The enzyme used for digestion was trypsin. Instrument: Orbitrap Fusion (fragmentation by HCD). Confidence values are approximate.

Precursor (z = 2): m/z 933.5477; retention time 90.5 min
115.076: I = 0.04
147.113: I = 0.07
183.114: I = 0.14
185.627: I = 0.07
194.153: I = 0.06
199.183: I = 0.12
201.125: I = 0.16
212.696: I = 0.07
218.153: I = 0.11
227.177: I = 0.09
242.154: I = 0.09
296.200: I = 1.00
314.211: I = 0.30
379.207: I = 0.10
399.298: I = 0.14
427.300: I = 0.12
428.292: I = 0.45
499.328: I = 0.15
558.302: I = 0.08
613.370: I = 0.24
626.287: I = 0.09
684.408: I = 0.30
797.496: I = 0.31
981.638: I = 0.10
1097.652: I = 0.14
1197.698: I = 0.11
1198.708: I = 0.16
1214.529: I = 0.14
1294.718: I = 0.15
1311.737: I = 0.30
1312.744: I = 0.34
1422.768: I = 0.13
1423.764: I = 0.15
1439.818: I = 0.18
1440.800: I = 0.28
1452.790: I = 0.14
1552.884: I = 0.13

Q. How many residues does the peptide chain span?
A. Length: 18 residues.

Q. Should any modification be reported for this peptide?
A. No modification to report.

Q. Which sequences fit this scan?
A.
#1 VTIIQNTDAILANAPLAK: firm, 99%

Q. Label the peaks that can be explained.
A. b3-18 296.20, y4 428.29, y13 M+1 1312.74, y8 797.50, y7 684.41, y13 1311.74, b3 314.21, y6 613.37, y12 M+1 1198.71, b2 201.13, y5 499.33, y14-17 M+1 1423.76, y13-17 1294.72, b2-18 183.11, a4 399.30, y15 1552.88, y14-17 1422.77, b4 427.30, II-28 internal 199.18, y12 1197.70, y2 218.15, IQ internal 242.15, II internal 227.18, y1 147.11

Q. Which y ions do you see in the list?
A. y1, y2, y4, y5, y6, y7, y8, y12, y13 and y15.